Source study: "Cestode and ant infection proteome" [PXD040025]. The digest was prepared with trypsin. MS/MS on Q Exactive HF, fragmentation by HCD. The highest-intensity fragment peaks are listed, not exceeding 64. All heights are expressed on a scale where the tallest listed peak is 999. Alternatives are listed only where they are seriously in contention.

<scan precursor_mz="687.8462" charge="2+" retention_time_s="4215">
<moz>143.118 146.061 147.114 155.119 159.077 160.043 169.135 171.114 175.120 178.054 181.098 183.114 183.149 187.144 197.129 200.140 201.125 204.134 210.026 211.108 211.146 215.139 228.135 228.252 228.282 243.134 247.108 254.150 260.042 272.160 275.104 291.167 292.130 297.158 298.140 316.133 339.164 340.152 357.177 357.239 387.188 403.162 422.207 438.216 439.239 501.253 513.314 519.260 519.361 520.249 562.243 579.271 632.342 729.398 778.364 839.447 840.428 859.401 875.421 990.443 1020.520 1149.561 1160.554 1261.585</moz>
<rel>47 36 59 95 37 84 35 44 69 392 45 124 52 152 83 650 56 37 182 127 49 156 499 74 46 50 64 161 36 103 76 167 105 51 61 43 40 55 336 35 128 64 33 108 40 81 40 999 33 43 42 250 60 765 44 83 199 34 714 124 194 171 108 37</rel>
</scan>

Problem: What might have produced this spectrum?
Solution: ITGLDPAQPC[Carbamidomethyl]FR, probability 99%

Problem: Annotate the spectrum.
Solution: 175.120 (y1); 579.271 (y4); 778.364 (y6); 875.421 (y7); 438.216 (y7^2); 990.443 (y8); 1160.554 (y10); 1261.585 (y11); 215.139 (b2); 272.160 (b3); 562.243 (y4-NH3); 197.129 (b2-H2O); 254.150 (b3-H2O); 187.144 (a2); 297.158 (PAQ internal); 387.188 (TGLD internal)

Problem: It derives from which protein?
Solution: Exosome complex component 10 homolog (LOC112452981, A0A6J1PIN2, Temnothorax curvispinosus), residues 1187 to 1198 (shared; other genes: 2).